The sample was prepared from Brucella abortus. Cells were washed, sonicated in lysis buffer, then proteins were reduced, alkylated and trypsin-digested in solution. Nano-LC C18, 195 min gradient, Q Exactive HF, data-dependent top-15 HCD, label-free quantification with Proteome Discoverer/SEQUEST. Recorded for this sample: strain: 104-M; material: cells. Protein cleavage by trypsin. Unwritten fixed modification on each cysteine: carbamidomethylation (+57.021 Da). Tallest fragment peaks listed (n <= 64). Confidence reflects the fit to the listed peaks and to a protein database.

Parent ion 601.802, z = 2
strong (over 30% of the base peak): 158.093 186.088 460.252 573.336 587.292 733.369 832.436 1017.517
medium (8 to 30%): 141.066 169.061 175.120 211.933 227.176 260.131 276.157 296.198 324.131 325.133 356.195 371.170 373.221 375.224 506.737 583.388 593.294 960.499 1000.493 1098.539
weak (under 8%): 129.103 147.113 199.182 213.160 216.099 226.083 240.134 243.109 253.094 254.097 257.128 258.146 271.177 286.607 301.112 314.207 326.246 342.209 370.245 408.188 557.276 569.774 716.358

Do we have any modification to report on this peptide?
None to report.

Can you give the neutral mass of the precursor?
1201.589 Da, where the mass equals 2 times (m/z − 1.00728).

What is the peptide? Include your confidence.
NAGQVCISPTR [near certain, 99%]

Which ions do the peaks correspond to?
158.093 a2, 169.061 b2-NH3, 175.120 y1, 186.088 b2, 226.083 b3-NH3, 243.109 b3, 356.195 y3-NH3, 371.170 b4, 373.221 y3, 460.252 y4, 573.336 y5, 593.294 p-NH3++, 733.369 y6, 832.436 y7, 960.499 y8, 1000.493 y9-NH3, 1017.517 y9

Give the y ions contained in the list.
y1, y3, y4, y5, y6, y7, y8 and y9.